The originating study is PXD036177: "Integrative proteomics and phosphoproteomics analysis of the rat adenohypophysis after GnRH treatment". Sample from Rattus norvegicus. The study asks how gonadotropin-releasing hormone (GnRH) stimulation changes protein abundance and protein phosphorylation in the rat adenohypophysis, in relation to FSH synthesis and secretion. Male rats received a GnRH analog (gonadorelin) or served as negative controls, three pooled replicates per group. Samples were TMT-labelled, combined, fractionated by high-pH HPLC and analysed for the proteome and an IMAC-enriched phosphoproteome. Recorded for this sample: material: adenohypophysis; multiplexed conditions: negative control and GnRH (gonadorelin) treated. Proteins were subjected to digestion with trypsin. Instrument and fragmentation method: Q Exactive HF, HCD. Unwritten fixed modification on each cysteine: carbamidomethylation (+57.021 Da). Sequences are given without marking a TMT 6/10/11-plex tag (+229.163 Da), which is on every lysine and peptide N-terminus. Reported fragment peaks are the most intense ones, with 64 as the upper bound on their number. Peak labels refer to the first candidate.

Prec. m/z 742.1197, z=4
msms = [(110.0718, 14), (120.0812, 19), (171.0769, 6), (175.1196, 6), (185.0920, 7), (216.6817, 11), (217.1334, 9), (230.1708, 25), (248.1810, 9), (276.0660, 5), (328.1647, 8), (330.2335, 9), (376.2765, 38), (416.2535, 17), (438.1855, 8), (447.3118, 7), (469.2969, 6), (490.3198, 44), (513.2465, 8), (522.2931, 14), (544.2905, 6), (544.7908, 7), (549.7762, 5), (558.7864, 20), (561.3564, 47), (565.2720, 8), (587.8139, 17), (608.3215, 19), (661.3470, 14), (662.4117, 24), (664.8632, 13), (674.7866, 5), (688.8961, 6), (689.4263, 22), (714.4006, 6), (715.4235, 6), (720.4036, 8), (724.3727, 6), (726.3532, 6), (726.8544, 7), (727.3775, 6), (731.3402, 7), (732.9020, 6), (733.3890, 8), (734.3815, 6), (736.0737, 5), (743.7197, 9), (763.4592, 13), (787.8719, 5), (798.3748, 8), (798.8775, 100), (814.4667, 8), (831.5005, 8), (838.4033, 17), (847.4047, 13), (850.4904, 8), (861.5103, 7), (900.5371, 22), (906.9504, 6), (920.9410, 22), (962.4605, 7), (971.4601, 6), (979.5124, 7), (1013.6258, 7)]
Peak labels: y1 376.2765, y2 490.3198, y3 561.3564, y4 662.4117, y5 763.4592, y6 850.4904, b3 831.5005, b3++ 416.2535, b5++ 522.2931, b6++ 587.8139, b7++ 661.3470, b9++ 798.8775, b10++ 847.4047, b11++ 920.9410, b12++ 971.4601, b3-NH3 814.4667, b10-H2O++ 838.4033, b12-H2O++ 962.4605, internal-CD 276.0660, immonium F 120.0812, intact tag 230.1708
Top hit: EKDPDMFCDPFTSSSTTANK (high)
PTMs: only the fixed ones
Formula: C119[13C]12H204N27[15N]3O43S2
Monoisotopic mass: 2964.4454 Da
Precursor mass error: +1.5 ppm
Bond coverage: 14 of 19
Protein: Epidermal growth factor receptor pathway substrate 15 (Eps15, A0A8I5YC99)
Precursor neutral mass: 2964.450 Da
Residues whose order the peaks leave open: E1-D3, P4-D5, C8-D9